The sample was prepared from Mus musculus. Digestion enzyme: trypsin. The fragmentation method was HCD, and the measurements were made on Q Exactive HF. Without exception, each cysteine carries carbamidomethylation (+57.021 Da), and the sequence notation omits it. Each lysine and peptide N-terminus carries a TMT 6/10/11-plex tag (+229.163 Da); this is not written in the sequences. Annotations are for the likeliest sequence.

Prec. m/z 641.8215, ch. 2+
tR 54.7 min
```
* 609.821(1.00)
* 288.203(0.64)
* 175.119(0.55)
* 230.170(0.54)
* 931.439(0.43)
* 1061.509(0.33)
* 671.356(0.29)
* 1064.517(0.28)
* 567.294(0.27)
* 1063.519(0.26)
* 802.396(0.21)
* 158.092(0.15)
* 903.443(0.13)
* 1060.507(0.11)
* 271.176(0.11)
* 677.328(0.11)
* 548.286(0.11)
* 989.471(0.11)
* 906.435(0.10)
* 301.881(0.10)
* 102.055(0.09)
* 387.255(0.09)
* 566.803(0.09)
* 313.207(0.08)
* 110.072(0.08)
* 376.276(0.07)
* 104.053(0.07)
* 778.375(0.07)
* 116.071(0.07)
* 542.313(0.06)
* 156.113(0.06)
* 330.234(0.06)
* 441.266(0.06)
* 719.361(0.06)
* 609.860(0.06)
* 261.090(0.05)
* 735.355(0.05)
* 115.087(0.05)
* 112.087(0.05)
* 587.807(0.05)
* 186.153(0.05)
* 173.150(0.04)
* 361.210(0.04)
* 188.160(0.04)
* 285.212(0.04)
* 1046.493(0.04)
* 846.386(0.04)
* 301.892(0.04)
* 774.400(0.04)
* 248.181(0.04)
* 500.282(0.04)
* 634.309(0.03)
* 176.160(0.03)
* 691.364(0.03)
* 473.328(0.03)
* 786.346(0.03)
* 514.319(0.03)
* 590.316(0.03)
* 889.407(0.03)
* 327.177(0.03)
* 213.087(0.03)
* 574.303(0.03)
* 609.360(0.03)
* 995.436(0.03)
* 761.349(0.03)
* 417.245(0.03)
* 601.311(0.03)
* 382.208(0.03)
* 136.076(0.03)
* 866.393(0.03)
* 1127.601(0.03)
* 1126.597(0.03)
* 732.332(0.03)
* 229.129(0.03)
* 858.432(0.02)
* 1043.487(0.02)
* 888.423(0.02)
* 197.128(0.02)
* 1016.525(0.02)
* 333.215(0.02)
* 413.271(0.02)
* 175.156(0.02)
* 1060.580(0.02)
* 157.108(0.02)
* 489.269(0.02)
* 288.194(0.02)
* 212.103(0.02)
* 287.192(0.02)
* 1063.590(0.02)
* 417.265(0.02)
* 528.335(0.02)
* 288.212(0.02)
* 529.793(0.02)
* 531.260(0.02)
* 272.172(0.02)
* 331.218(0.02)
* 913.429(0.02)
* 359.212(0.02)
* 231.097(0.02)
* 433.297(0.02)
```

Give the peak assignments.
immonium E 102.055, immonium M 104.053, immonium R-17 112.087, y1-18 157.108, y1-17 158.092, y1 175.119, tag ion 230.170, y2-17 271.176, y2 288.203, y3 417.245, b2-64 441.266, y4-17 531.260, b3-64 542.313, y4 548.286, prec-64^2 609.821, b4-64 671.356, y5 677.328, b4 735.355, y6-17 761.349, y6 778.375, b5-64 802.396, b5 866.393, y7-18 888.423, y7-17 889.407, y7 906.435, b6-64 931.439, b6 995.436

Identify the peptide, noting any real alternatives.
M(ox)QTEMELR
Certainty: 99%

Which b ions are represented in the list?
b4, b5 and b6.

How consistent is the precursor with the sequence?
By calculation the m/z is 641.8203, which means an error of +1.9 ppm.

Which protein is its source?
Histone-lysine N-methyltransferase Smyd1 (Smyd1, P97443), residues 442 to 449.